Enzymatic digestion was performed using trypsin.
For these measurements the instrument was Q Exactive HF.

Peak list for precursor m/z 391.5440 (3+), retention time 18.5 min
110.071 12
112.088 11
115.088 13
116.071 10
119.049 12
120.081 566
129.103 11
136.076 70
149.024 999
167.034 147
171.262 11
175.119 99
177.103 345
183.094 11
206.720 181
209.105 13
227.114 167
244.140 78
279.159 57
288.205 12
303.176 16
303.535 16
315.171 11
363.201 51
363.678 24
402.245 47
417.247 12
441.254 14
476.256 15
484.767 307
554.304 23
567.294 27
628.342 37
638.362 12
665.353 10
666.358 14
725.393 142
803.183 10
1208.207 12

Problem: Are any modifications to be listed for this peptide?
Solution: The answer is no.

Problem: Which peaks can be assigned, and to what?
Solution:
175.119  y1+ +R
303.176  y2+ +Q
402.245  y3+ +V
628.342  y5+ +PE
725.393  y6+ +P
363.201  y6++
441.254  y7++ +R
484.767  y8++ +S
476.256  y8-NH3++
177.103  a2+
244.140  SR internal
112.088  R-NH3 immonium
120.081  F immonium

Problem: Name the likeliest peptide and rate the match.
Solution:
- GFSRPPEVQR [99%]

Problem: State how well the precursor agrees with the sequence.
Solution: Theoretical m/z = 391.5439, thus error = +0.3 ppm.

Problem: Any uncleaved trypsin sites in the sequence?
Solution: None.

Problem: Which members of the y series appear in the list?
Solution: y1, y2, y3, y5, y6, y7 and y8.